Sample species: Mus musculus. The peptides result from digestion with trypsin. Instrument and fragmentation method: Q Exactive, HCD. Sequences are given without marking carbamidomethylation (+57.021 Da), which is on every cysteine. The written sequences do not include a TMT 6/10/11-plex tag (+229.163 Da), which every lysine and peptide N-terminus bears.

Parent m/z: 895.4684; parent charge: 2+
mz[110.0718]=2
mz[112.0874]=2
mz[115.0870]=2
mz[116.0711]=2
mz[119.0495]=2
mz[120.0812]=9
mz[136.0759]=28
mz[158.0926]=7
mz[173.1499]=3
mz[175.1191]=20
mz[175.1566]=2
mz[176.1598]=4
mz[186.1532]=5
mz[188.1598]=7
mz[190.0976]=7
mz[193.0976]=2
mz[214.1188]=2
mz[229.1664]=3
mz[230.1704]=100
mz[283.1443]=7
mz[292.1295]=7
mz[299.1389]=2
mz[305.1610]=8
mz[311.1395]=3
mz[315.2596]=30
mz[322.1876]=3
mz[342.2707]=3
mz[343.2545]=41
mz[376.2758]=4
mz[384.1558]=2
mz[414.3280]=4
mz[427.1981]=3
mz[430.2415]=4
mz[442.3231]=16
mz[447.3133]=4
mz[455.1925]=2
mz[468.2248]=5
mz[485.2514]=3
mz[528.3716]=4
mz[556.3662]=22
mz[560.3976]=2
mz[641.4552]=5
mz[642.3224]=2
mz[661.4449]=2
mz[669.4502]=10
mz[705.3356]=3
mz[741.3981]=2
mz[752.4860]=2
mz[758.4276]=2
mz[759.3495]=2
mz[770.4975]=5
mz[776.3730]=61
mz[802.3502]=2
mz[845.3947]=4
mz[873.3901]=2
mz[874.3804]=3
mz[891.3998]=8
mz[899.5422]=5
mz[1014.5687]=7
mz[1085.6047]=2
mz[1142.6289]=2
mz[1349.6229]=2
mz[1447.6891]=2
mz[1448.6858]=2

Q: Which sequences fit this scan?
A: IVNLTEN[Deamidated]AGYYFR
ID confidence: 99%
Alternatives: nothing close

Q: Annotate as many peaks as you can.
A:
175.1191  y1
322.1876  y2
485.2514  y3
705.3356  y5
776.3730  y6
891.3998  y7
1447.6891  y12
343.2545  b1
442.3231  b2
556.3662  b3
669.4502  b4
770.4975  b5
899.5422  b6
1014.5687  b7
1085.6047  b8
1142.6289  b9
158.0926  y1-NH3
305.1610  y2-NH3
468.2248  y3-NH3
759.3495  y6-NH3
874.3804  y7-NH3
752.4860  b5-H2O
315.2596  a1
414.3280  a2
528.3716  a3
641.4552  a4
214.1188  internal-VN
283.1443  internal-YF-CO
292.1295  internal-AGY
311.1395  internal-YF
384.1558  internal-GYY
455.1925  internal-AGYY
112.0874  Imm-R-NH3
120.0812  Imm-F
136.0759  Imm-Y
230.1704  intact tag
1448.6858  y12 isotope

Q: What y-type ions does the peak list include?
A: y1, y2, y3, y5, y6, y7 and y12.

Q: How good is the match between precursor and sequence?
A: The m/z calculates to 895.4697, so the error is -1.5 ppm.

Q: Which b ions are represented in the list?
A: b1, b2, b3, b4, b5, b6, b7, b8 and b9.